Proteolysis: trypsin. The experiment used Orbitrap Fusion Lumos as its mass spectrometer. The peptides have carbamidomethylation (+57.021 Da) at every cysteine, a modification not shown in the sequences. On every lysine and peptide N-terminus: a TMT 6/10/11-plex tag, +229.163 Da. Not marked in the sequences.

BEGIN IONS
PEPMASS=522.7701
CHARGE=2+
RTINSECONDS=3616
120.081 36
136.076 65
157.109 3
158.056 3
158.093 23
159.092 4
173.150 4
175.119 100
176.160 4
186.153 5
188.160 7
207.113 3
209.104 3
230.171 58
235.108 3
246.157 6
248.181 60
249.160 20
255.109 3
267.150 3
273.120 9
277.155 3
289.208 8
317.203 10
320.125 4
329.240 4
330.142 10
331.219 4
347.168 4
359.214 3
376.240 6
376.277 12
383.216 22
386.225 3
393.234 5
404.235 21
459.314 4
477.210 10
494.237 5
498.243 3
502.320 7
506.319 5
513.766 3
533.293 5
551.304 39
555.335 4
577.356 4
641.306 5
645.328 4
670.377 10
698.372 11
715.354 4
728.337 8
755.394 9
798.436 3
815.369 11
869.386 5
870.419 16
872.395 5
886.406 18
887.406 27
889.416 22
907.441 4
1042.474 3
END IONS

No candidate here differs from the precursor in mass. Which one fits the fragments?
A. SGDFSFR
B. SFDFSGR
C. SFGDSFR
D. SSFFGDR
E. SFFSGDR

Chosen: D (SSFFGDR).

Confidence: 99%
Assigned peaks: y1 = 175.119, intact tag = 230.171, b3 = 551.304, immonium F = 120.081, y1-NH3 = 158.093, b2 = 404.235, b6 = 870.419, b4 = 698.372, b1 = 317.203, y3-NH3 = 330.142, y4-NH3 = 477.210, a4 = 670.377, y2-NH3 = 273.120, b5 = 755.394, a1 = 289.208, y6 = 728.337, a2 = 376.240, b3-H2O = 533.293, y4 = 494.237, y5 = 641.306, int. FGD = 320.125, y3 = 347.168, int. SF = 235.108, b2-H2O = 386.225, precursor-H2O++ = 513.766, y1-H2O = 157.109, int. SF-CO = 207.113